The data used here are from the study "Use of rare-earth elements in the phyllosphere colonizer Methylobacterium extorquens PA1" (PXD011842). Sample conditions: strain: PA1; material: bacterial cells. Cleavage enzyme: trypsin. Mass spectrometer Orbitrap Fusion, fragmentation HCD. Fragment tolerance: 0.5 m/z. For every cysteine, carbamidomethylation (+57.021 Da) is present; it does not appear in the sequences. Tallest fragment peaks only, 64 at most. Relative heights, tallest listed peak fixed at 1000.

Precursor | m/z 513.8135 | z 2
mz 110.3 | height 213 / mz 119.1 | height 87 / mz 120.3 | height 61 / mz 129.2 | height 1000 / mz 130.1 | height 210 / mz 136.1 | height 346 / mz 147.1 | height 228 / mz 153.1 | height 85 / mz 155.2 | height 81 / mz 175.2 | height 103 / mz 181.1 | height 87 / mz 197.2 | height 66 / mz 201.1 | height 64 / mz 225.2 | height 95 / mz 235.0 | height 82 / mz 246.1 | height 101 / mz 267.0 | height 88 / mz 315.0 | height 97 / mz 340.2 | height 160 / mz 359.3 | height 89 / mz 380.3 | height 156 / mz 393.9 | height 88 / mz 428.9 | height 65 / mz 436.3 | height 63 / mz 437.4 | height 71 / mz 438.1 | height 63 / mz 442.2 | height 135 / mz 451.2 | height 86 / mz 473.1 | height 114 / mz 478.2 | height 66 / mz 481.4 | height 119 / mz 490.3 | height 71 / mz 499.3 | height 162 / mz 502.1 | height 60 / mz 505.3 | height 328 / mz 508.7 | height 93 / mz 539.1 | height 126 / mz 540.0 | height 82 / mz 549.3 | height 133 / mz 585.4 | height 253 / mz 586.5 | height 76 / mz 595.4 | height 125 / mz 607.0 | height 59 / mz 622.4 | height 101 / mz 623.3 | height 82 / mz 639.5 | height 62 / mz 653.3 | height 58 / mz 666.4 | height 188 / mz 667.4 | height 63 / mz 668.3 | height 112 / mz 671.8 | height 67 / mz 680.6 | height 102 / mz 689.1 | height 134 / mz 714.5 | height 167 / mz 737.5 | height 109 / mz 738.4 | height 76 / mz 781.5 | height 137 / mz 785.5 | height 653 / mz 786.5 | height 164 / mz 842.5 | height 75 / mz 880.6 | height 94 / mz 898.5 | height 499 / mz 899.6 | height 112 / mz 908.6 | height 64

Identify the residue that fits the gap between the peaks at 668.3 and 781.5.
With a residue mass of 113.1, leucine or isoleucine (L/I) matches the gap of 113.2.

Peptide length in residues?
Its length is 9 residues.

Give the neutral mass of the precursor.
Take the m/z, subtract 1.00728, multiply what remains by 2, and you get 1025.612 Da.

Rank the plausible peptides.
- KLAEPELVK (prob. 99%)

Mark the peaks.
  129.2 y1-H2O
  147.1 y1
  225.2 b2-NH3
  246.1 y2
  359.3 y3
  442.2 b4
  585.4 y5
  586.5 y5 iso1
  668.3 b6
  714.5 y6
  781.5 b7
  785.5 y7
  786.5 y7 iso1
  880.6 b8
  898.5 y8
  899.6 y8 iso1

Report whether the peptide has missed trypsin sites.
Yes; the enzyme missed 1, after K1.

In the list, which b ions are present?
b4, b6, b7 and b8.

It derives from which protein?
CarD family transcriptional regulator (BK022_12415, A0A1S1P0B5), residues 72 to 80.

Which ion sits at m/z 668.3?
The peak at m/z 668.3 belongs to b6, i.e. the first 6 residues (KLAEPE), charge 1+.